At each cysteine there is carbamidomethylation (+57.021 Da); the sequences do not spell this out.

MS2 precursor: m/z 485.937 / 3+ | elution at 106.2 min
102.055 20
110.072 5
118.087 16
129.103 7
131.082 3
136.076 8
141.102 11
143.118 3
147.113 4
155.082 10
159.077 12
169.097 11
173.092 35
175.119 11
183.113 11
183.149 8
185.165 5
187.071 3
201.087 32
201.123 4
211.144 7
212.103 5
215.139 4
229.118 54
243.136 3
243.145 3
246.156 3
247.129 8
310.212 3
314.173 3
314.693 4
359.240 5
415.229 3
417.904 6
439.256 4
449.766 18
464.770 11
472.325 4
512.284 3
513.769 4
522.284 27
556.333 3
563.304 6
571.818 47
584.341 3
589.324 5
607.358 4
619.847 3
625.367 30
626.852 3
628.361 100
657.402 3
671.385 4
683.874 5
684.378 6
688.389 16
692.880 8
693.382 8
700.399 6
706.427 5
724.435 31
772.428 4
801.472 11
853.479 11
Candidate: AELVDRDGQLLAR
Match probability: 99%
Elemental formula: C61H106N20O21 | Matched intensity: 49% | Bonds covered: 11 of 12 | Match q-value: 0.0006 | Precursor neutral mass: 1454.789 Da
Assignments:
* 175.119 = y1+
* 246.156 = y2+
* 359.240 = y3+
* 472.325 = y4+
* 657.402 = y6+
* 772.428 = y7+
* 464.770 = y8++
* 522.284 = y9++
* 571.818 = y10++
* 628.361 = y11++
* 692.880 = y12++
* 201.087 = b2+
* 314.173 = b3+
* 513.769 = y9-NH3++
* 563.304 = y10-NH3++
* 619.847 = y11-NH3++
* 683.874 = y12-H2O++
* 173.092 = a2+
* 215.139 = int EL-CO
* 243.136 = int EL
* 102.055 = Imm-E
* 684.378 = y12-H2O++ isotope
* 693.382 = y12++ isotope

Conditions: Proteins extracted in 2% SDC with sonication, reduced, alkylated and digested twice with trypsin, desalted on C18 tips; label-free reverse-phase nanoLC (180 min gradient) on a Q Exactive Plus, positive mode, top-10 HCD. Sample details: organism: Synechococcus; treatment: cyanophage infection. Protein cleavage by trypsin. Spectra were acquired by HCD fragmentation.